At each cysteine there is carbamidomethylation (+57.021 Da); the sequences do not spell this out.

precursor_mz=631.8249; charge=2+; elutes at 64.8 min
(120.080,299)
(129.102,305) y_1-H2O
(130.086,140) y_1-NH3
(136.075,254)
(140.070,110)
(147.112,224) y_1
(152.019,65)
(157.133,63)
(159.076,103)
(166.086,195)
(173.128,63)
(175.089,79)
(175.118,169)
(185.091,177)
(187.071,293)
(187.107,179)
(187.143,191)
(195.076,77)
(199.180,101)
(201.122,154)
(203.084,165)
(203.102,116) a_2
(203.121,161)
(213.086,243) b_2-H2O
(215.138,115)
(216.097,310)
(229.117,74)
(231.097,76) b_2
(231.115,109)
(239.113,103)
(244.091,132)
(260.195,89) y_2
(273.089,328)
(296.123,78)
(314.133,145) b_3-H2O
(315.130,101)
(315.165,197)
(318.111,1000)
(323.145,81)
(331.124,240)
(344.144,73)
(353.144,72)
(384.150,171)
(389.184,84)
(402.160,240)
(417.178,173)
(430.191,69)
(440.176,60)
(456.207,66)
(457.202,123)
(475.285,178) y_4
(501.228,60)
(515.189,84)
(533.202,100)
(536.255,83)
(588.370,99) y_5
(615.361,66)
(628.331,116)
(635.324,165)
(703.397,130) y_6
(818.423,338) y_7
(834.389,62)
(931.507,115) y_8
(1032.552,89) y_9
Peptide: ETTLDDISQIK, 99%
Mods: none; Error: -3.9 ppm; Share of listed intensity explained: 23%; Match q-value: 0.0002; Protein: Titin (Ttn, A2ASS6); Protein's organism: Mus musculus; Residues whose order the peaks leave open: E1-T2, S8-Q9

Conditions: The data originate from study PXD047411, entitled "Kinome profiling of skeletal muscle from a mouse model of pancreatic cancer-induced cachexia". Biological source: Mus musculus. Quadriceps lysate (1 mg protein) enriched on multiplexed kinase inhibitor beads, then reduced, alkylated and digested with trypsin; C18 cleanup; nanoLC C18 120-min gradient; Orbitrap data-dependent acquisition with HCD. Sample details: strain: C57BL/6J; material: quadriceps muscle; extract: multiplexed kinase inhibitor bead enrichment. Digestion of the proteins employed trypsin. These are HCD spectra acquired on Q Exactive HF.